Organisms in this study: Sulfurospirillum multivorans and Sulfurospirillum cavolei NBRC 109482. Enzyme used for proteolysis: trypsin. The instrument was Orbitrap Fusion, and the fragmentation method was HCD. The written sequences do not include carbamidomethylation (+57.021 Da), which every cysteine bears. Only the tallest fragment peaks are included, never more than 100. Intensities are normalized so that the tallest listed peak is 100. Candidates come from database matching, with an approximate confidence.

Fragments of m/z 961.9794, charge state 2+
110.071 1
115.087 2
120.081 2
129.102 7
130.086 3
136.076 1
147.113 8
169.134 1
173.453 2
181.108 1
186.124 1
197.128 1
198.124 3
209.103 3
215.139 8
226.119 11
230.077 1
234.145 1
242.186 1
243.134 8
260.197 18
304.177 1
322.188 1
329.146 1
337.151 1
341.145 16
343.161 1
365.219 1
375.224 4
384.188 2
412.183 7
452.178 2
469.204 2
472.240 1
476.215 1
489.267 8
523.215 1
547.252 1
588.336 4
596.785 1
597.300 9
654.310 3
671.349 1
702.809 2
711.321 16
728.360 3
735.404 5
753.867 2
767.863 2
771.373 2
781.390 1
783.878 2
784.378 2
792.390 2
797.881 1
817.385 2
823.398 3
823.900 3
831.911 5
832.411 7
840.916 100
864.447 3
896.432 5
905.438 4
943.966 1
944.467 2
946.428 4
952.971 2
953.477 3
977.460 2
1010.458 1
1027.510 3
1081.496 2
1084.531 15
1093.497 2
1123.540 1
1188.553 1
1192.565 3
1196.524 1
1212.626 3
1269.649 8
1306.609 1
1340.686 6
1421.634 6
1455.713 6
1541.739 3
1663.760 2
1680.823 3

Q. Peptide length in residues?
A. Length: 17 residues.

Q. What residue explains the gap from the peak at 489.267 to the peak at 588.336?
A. Peak-to-peak difference 99.069; matches valine (V), residue mass 99.068.

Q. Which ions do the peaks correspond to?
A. 147.113 is y1 +K; 260.197 is y2 +I; 375.224 is y3 +D; 489.267 is y4 +N; 588.336 is y5 +V; 735.404 is y6 +F; 864.447 is y7 +E; 1027.510 is y8 +Y; 1084.531 is y9 +G; 1212.626 is y10 +K; 1269.649 is y11 +G; 1340.686 is y12 +A; 1455.713 is y13 +D; 728.360 is y13^2+; 792.390 is y14^2+ +Q; 1680.823 is y15 +P; 840.916 is y15^2+; 905.438 is y16^2+ +E; 243.134 is b2 +IE; 654.310 is b6; 1188.553 is b11; 1663.760 is b15; 129.102 is y1-H2O; 130.086 is y1-NH3; 242.186 is y2-H2O; 472.240 is y4-NH3; 783.878 is y14-NH3^2+; 831.911 is y15-H2O^2+; 215.139 is a2; 952.971 is precursor-H2O^2+; 186.124 is internal-GK; 198.124 is internal-PQ-CO; 226.119 is internal-PQ; 230.077 is internal-ND; 329.146 is internal-VND; 341.145 is internal-PQD; 343.161 is internal-NDI; 412.183 is internal-PQDA; 469.204 is internal-PQDAG; 476.215 is internal-FVND; 597.300 is internal-PQDAGK; 120.081 is imm(F); 136.076 is imm(Y); 784.378 is y14-NH3^2+ isotope; 832.411 is y15-H2O^2+ isotope; 953.477 is precursor-H2O^2+ isotope

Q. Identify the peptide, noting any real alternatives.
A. IEPQDAGKGYEFVNDIK (confident)

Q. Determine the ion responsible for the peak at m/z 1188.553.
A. m/z 1188.553 is due to b11, that is, the first 11 residues (IEPQDAGKGYE), charge 1+.

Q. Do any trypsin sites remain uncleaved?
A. Missed cleavages: 1; C-terminal to K8.